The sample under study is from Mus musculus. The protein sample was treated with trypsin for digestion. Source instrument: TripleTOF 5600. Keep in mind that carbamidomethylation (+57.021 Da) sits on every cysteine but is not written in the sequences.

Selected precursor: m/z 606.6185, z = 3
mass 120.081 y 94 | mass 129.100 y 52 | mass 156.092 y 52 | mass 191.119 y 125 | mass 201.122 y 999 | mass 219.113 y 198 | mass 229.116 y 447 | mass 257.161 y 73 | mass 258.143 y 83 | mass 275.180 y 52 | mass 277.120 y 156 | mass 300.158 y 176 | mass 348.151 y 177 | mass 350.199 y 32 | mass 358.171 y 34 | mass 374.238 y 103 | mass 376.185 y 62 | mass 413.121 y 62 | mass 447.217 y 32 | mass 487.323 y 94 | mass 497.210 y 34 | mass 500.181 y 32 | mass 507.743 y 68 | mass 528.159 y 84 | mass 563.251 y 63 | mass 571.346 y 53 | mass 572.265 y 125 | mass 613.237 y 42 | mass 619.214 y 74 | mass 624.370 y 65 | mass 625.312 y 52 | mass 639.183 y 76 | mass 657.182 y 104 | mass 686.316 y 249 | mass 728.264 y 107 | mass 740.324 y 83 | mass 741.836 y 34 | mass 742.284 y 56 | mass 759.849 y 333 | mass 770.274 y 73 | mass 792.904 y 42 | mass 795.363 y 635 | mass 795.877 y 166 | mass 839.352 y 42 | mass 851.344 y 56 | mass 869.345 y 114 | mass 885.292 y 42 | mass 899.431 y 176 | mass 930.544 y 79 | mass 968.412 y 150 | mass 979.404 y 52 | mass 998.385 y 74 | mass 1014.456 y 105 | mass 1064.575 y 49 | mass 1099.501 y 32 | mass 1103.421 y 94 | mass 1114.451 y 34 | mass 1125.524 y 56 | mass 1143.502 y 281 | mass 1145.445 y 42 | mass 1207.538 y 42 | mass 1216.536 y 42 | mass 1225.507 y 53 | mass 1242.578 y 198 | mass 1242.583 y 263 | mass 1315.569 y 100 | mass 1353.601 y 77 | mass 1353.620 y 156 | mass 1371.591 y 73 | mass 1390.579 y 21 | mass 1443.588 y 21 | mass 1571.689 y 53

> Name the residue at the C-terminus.
K (lysine).

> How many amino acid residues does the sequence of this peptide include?
Its length is 15 residues.

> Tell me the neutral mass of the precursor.
Multiplying (m/z − 1.00728) by 3 gives a neutral mass of 1816.834 Da.

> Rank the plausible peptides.
DIAFEVEDCDHIVQK
Est. probability: 0.99

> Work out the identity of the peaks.
374.238 -> y3, 487.323 -> y4, 624.370 -> y5, 899.431 -> y7, 1014.456 -> y8, 507.743 -> y8^2, 1143.502 -> y9, 572.265 -> y9^2, 1242.578 -> y10, 686.316 -> y11^2, 759.849 -> y12^2, 795.363 -> y13^2, 229.116 -> b2, 300.158 -> b3, 447.217 -> b4, 129.100 -> y1-18, 257.161 -> y2-18, 258.143 -> y2-17, 563.251 -> y9-18^2, 1353.601 -> y11-18, 1571.689 -> y13-18, 201.122 -> a2, 191.119 -> internal AF-28, 219.113 -> internal AF, 376.185 -> internal FEV, 413.121 -> internal CDH, 120.081 -> Imm-F

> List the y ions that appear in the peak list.
y3, y4, y5, y7, y8, y9, y10, y11, y12 and y13.

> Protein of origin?
4-hydroxyphenylpyruvate dioxygenase (Hpd, P49429), residues 95 to 109.

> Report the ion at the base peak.
m/z 201.122 is due to a2, that is, the first 2 residues (DI), charge 1+, minus CO.